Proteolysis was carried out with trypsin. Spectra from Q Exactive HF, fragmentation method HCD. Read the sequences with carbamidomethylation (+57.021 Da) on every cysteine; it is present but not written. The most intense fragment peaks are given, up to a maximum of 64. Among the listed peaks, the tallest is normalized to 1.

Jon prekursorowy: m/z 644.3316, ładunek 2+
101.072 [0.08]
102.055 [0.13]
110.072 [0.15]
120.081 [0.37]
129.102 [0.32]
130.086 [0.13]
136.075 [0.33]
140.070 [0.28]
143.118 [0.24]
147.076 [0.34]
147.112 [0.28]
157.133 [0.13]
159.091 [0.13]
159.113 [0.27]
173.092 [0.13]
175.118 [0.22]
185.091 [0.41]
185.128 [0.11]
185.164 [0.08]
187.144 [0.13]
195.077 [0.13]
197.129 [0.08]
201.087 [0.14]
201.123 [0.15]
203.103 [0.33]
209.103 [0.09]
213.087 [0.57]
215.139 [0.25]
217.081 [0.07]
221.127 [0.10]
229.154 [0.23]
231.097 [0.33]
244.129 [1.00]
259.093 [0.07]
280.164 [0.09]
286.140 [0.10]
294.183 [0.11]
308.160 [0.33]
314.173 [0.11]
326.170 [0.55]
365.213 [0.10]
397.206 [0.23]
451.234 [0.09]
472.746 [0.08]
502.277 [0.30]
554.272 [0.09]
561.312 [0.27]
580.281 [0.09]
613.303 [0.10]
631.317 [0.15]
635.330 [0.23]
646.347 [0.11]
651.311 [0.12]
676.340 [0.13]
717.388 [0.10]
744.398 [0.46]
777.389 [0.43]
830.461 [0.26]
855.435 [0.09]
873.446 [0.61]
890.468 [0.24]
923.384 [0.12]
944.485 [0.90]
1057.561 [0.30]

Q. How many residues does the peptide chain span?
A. 11 amino acid residues.

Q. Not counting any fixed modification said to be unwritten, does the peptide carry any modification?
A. Negative.

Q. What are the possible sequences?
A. {"ETLAELEHAFK": "99%"}

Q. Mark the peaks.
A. 102.055 a1, 110.072 imm. H, 120.081 imm. F, 129.102 y1-H2O, 130.086 y1-NH3, 147.112 y1, 157.133 int(LA-CO), 173.092 int(AE-CO), 185.128 int(LA), 187.144 int(TL-CO), 197.129 int(TL-H2O), 201.087 int(AE), 203.103 a2, 209.103 int(HA), 213.087 b2-H2O, 215.139 int(TL), 231.097 b2, 294.183 y2, 314.173 int(LAE), 326.170 b3-H2O, 365.213 y3, 397.206 b4-H2O, 472.746 y8 2+, 502.277 y4, 613.303 y5-H2O, 631.317 y5, 635.330 precursor-H2O 2+, 744.398 y6, 855.435 y7-H2O, 873.446 y7, 944.485 y8, 1057.561 y9

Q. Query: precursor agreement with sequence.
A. Using the theoretical m/z of 644.3326, one obtains an error of -1.6 ppm.

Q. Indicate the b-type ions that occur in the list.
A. b2.

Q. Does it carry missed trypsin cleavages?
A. No.